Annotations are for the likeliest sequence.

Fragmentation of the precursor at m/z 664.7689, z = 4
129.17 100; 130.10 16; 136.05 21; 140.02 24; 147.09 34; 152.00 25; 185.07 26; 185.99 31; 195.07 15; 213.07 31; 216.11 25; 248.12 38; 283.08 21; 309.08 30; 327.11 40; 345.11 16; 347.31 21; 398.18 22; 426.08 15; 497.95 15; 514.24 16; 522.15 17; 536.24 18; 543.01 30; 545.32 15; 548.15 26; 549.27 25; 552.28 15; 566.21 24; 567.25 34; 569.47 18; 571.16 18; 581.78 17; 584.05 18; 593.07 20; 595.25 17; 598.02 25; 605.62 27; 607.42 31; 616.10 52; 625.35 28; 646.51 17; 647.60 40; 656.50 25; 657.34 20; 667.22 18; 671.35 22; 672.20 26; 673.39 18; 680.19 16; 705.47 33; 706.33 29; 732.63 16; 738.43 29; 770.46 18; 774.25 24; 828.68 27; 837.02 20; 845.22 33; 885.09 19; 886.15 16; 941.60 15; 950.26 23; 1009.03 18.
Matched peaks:
147.09 y1 +K
248.12 y2 +T
347.31 y3 +V
705.47 y6 +NED
536.24 y9²⁺ +KAS[+79.9663]
345.11 b3 +ETN
543.01 b9²⁺
129.17 y1-H2O
774.25 y7-H3PO4
213.07 b2-H2O
327.11 b3-H2O
514.24 b5-NH3
Possible identities:
1) ETNVSKEDT[+79.9663]DQEEKAS[+79.9663]NEDVTK	70%
2) ETNVS[+79.9663]KEDTDQEEKAS[+79.9663]NEDVTK	25%
The site of the modification is ambiguous.
Protein's organism: Mus musculus
Measured neutral mass: 2655.046 Da

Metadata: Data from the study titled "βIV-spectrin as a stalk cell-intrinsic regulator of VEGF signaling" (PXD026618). Taxonomy: Mus musculus. Sample details: material: endothelial cells; extract: phosphopeptide enrichment, TiO2. Analysis was carried out on Orbitrap Fusion Lumos. MS2 resolution: low (0.5 m/z tolerance).